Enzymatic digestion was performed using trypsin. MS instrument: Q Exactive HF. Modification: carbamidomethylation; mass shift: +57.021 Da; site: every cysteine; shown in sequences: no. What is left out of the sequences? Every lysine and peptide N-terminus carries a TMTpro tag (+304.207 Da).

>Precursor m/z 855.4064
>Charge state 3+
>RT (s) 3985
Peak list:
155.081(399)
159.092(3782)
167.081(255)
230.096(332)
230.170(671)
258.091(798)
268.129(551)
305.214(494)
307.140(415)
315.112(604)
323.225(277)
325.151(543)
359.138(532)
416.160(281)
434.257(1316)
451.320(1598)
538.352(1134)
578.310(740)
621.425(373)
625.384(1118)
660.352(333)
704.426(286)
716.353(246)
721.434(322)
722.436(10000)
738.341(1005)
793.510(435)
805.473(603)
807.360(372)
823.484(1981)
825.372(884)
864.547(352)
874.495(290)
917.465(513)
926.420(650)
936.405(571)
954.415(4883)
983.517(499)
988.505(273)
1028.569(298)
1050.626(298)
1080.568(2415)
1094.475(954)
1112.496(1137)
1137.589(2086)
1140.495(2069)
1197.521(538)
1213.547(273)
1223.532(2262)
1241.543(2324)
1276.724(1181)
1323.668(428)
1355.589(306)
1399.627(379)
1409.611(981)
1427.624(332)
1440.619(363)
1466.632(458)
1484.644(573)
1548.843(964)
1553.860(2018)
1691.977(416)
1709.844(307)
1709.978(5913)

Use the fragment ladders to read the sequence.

Precursor record: m/z 855.4064 | charge 3+ | neutral mass 2563.197 Da.

y ions read from the C-terminal end; the starting point is water plus a proton (19.018):
y1 451.320: +432.302 = K(+304.21)
y2 538.352: +87.032 = S
y3 625.384: +87.032 = S
y4 722.436: +97.052 = P
y5 823.484: +101.048 = T
y6 983.517: +160.033 = C(+57.02)
y7 1080.568: +97.051 = P
y8 1137.589: +57.021 = G
y9 1323.668: +186.079 = W
Mass difference, last y ion to MH+: 1240.54 = a gap, left open

For the b series, read from the N-terminus and start from a proton (1.007):
b? 578.310: +577.303 = maybe C(+57.02) + L/I, or S + W, after taking off the terminal +304.21; order not shown
b? 738.341: +160.031 = C(+57.02)
b? 825.372: +87.031 = S
b? 954.415: +129.043 = E
b? 1140.495: +186.080 = W
b? 1241.543: +101.048 = T
b? 1427.624: +186.081 = W
b? 1484.644: +57.020 = G

Result: (577.303 Da)CSEWTWGPCTPSSK, incomplete where a mass is shown.

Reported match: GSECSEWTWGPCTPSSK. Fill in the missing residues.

The gap of 577.303 is [+304.2071]-GSE, calculated 577.303.
Its calculated mass is 2563.197 Da, and the precursor gives 2563.197.

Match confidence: 99%
Peaks accounted for: 722.436: y4, 954.415: b6, 159.092: imm(W), 1080.568: y7, 1241.543: b8, 1223.532: b8-18, 1137.589: y8, 1140.495: b7, 823.484: y5, 451.320: y1, 1112.496: a7, 538.352: y2, 625.384: y3, 738.341: b4, 1409.611: b9-18, 825.372: b5, 258.091: PC internal, 578.310: b3, 926.420: a6, 315.112: GPC internal, 805.473: y5-18, 1484.644: b10, 936.405: b6-18, 359.138: PCT internal, 983.517: y6, 305.214: cleaved tag, 1466.632: b10-18, 1323.668: y9, 155.081: GP internal, 1399.627: a9, 807.360: b5-18, 1427.624: b9, 230.096: PC-28 internal, 704.426: y4-18, 416.160: GPCT internal, 1213.547: a8